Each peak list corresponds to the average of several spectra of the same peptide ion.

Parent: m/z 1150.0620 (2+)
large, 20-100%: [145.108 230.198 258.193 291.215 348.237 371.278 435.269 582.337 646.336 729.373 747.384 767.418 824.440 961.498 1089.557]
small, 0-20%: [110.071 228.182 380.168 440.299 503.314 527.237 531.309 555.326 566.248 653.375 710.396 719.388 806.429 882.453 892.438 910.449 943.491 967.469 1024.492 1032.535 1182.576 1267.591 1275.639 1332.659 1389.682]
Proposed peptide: [iTRAQ4plex]-IIC[Carbamidomethyl]DTYGGWGAHGGGAFSGK[iTRAQ4plex] (very strong, 99%)
Mods: an iTRAQ 4-plex tag on the N-terminus, carbamidomethylation on C3 and an iTRAQ 4-plex tag on K20
Chemical formula: C97[13C]6H151N27[15N]2O29S
Intensity explained: 94%
Bond coverage: 19 of 19
Stretches of unproven order: none
Labelled peaks:
* 824.440 = y8
* 646.336 = b4
* 145.108 = whole tag
* 258.193 = b1
* 435.269 = y3
* 961.498 = y9
* 348.237 = y2
* 371.278 = b2
* 767.418 = y7
* 582.337 = y4
* 1089.557 = y11
* 230.198 = a1
* 291.215 = y1
* 729.373 = b5-H2O
* 747.384 = b5
* 710.396 = y6
* 1024.492 = b8
* 1389.682 = y14
* 531.309 = b3
* 110.071 = H immonium
* 967.469 = b7
* 1032.535 = y10
* 653.375 = y5
* 910.449 = b6
* 503.314 = a3
* 1267.591 = b10
* 892.438 = b6-H2O
* 1332.659 = y13
* 882.453 = a6
* 1275.639 = y12
* 806.429 = y8-H2O
* 719.388 = a5
* 943.491 = y9-H2O

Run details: The biological source of the sample is Plasmodium falciparum. Method used for fragmentation: HCD.